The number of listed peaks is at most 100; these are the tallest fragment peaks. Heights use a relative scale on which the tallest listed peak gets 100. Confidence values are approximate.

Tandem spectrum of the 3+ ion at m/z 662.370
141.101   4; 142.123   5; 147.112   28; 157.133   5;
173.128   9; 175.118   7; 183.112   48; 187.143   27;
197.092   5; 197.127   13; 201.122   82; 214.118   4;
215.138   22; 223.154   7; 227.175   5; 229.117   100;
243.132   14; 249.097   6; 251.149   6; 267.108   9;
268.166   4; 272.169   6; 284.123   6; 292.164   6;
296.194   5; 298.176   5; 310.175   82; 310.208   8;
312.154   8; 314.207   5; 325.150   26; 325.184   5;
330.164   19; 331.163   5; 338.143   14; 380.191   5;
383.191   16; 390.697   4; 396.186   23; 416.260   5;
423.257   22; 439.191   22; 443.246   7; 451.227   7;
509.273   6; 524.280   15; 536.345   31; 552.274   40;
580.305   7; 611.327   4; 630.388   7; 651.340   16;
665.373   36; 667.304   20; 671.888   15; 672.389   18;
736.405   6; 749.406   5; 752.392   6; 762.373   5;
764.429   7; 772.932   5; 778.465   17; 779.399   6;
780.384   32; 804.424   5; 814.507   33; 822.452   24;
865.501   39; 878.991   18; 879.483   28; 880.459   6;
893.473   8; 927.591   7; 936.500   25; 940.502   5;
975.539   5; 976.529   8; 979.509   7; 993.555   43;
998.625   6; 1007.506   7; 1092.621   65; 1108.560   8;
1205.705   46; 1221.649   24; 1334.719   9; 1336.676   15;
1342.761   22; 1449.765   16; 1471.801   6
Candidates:
1. IDITAEHLVQSIELLYK (0.99)
Intensity explained: 67%; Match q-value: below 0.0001; Protein match: tRNA:m(4)X modification enzyme TRM13 (TRM13, Q12383); Residues: 127-143; Neutral mass: 1984.088 Da; Order not shown by the fragments: none
Ions assigned: 229.117 = b2; 201.122 = a2; 310.175 = y2; 1092.621 = y9; 1205.705 = y10; 993.555 = y8; 865.501 = y7; 665.373 = y5; 780.384 = b7; 536.345 = y4; 147.112 = y1; 187.143 = int. IT-CO; 936.500 = y16++; 822.452 = y14++; 423.257 = y3; 215.138 = int. IT; 439.191 = int. TAEH; 1342.761 = y11; 330.164 = int. DIT; 878.991 = y15++; 672.389 = y11++ iso1; 778.465 = y6; 1449.765 = b13; 671.888 = y11++; 338.143 = int. AEH; 243.132 = int. IE; 197.127 = int. IT-H2O; 267.108 = int. EH; 893.473 = b8; 976.529 = y8-NH3; 312.154 = int. DIT-H2O; 451.227 = int. AEHL; 223.154 = int. HL-CO; 443.246 = b4; 251.149 = int. HL; 292.164 = y2-H2O; 736.405 = y12++; 249.097 = int. EH-H2O; 752.392 = a7; 1471.801 = y12; 975.539 = y8-H2O; 380.191 = int. EHL; 762.373 = b7-H2O; 314.207 = a3; 227.175 = int. LL; 390.697 = b7++

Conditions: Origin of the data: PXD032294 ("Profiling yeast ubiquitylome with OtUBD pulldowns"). Source organism: Saccharomyces cerevisiae. Sample conditions: material: whole cell lysate, affinity pulldown eluate; medium: YPD; time: mid-exponential phase. Proteins were subjected to digestion with trypsin. Note that the instrument was Q Exactive.